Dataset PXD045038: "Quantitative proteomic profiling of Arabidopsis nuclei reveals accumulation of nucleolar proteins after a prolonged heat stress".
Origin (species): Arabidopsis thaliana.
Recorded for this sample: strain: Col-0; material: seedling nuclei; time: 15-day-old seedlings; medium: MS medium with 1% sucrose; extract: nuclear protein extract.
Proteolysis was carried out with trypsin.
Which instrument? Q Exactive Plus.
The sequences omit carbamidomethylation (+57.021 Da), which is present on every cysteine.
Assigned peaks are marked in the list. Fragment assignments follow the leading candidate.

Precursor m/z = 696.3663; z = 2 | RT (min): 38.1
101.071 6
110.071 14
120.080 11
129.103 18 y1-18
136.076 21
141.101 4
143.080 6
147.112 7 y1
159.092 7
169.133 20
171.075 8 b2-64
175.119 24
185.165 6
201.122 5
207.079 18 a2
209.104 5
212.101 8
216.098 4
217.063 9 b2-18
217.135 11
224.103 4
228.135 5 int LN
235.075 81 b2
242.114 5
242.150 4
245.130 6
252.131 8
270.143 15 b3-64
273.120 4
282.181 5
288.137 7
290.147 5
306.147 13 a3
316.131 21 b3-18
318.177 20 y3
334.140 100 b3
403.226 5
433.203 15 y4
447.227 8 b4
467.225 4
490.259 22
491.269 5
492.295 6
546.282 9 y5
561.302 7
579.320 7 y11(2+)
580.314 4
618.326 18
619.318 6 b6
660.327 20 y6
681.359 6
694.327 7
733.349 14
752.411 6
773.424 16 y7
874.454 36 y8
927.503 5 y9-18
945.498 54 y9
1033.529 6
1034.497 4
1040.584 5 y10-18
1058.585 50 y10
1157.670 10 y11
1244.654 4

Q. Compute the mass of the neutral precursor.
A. Taking the proton mass 1.00728 off the m/z and then multiplying by 2 gives 1390.718 Da.

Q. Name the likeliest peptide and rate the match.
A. M(ox)SVLATLNLDGNK
ID confidence: very strong, 99%
Probably co-isolated: IGIAHSPAWFEAHDLADSQDGASIDR [z=4] - y1 175.119, y2 290.147, y3 403.226, y4 490.259, b5 492.295, y5 561.302, y7 733.349